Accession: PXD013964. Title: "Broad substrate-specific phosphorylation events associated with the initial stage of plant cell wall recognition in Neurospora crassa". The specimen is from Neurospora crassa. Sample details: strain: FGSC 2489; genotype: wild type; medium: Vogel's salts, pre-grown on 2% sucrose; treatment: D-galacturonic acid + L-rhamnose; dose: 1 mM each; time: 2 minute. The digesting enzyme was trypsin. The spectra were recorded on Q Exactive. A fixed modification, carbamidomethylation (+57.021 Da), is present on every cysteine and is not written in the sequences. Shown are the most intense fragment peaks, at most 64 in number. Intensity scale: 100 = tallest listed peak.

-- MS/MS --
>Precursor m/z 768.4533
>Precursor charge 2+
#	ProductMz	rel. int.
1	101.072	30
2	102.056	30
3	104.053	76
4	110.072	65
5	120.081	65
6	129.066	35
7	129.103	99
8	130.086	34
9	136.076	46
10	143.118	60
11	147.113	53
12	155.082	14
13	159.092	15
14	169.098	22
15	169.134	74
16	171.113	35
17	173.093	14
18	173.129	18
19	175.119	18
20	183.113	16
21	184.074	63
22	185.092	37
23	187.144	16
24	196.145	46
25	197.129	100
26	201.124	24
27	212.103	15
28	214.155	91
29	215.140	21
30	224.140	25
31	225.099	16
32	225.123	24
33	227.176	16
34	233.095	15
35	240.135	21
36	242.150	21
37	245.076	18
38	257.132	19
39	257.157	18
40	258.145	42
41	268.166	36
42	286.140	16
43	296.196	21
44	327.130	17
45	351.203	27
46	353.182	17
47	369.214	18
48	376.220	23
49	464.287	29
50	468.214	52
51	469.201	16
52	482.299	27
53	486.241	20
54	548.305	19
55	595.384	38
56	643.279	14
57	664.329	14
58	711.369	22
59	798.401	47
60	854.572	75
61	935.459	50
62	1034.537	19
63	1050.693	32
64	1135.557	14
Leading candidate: QIEDPVPAVTLLLK
Estimated probability: 0.90
PTMs: none | Elemental formula: C71H122N16O21 | Theoretical neutral mass: 1534.8970 Da | Intensity explained: 36% | Observed mass: 1534.892 Da
Annotation: 101.072 a1, 102.056 Imm-E, 129.103 y1-H2O, 130.086 y1-NH3, 147.113 y1, 214.155 a2, 224.140 b2-H2O, 225.123 b2-NH3, 242.150 b2, 268.166 int. VPA, 353.182 b3-H2O, 369.214 int. PAVT, 464.287 int. PVPAV, 468.214 b4-H2O, 469.201 b4-NH3, 482.299 int. PAVTL, 595.384 int. PAVTLL, 664.329 b6-H2O, 854.572 y8, 1050.693 y10